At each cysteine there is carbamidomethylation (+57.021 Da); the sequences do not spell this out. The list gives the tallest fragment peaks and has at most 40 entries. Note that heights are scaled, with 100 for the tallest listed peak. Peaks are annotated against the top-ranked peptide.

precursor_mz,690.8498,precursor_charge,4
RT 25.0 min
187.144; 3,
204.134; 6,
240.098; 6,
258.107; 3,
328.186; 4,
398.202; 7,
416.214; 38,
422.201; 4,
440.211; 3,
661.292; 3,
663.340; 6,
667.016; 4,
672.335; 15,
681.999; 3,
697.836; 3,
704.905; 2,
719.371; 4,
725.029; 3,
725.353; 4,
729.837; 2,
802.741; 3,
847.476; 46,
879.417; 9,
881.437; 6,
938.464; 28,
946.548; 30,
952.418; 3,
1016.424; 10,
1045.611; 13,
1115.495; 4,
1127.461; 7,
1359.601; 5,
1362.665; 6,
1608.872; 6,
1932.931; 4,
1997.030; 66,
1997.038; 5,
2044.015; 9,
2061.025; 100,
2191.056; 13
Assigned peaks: 204.134 -> y2 | 240.098 -> b2-H2O | 258.107 -> b2 | 440.211 -> b4-H2O | 661.292 -> internal PYERD | 847.476 -> y8 | 946.548 -> y9 | 1045.611 -> y10 | 1997.030 -> y18-CH4SO | 2044.015 -> y18-NH3 | 2061.025 -> y18
Plausible peptides:
1. EQVTLEPYERDHAM(+15.99)VVGVYRPAGK (confidence 0.90)
Elemental formula: C121H190N34O38S
Calculated mass: 2759.3701 Da
Share of listed intensity explained: 58%
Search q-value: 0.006
Protein: rRNA 2'-O-methyltransferase fibrillarin (CHLRE_02g077300v5, A8IA86)
Location: 289-312
Species: Chlamydomonas reinhardtii
Observed mass: 2759.370 Da
Residues the ladder does not order: E1-Q2, V3-E6, P7-M14, G17-A22, G23-K24

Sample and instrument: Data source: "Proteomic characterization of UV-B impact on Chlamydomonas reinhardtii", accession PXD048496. The biological source of the sample is Chlamydomonas reinhardtii. Sample details: material: cells, membrane-enriched pellet; treatment: control (UV-B blocked); time: 16 h; medium: High Salt Medium. Digested with trypsin. Measured on Q Exactive HF.